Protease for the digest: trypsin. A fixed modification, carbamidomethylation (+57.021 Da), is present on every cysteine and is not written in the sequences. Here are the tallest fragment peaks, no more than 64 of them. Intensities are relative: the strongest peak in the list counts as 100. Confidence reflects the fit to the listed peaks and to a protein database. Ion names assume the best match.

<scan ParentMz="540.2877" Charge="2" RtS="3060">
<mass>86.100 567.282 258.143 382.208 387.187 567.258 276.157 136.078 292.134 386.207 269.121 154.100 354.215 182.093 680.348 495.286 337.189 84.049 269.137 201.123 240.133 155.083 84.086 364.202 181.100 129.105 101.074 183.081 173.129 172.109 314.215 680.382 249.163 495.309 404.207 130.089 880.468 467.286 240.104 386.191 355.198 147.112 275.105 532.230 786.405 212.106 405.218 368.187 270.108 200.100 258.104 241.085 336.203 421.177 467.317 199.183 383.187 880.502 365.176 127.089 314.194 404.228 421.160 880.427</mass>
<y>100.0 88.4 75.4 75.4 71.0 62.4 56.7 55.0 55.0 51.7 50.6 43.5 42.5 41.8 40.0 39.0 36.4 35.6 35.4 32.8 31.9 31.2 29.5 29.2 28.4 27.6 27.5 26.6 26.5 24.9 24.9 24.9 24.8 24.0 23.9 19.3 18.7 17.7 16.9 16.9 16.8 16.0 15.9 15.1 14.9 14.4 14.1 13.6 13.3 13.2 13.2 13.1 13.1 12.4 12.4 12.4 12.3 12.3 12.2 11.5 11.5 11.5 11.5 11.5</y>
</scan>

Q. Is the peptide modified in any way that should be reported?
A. The answer is no.

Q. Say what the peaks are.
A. 136.078 [imm(Y)], 147.112 [y1], 172.109 [a2], 182.093 [b2-H2O], 200.100 [b2], 201.123 [internal SL], 258.104 [internal QE], 258.143 [y2-H2O], 269.121 [b3-H2O], 270.108 [b3-NH3], 276.157 [y2], 382.208 [b4-H2O], 383.187 [b4-NH3], 386.207 [y3-H2O], 387.187 [y3-NH3], 404.207 [y3], 495.286 [b5-H2O], 567.282 [y4], 680.348 [y5], 786.405 [b7-H2O], 880.468 [y7]

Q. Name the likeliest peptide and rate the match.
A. QASLIYQEK, 0.99

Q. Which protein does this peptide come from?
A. ATP-dependent nuclease subunit B (EC547_04070, A0AB37UZQ9, Helicobacter pylori), residues 280 to 288 (not unique: other genes encoding it, 16).

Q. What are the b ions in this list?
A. b2.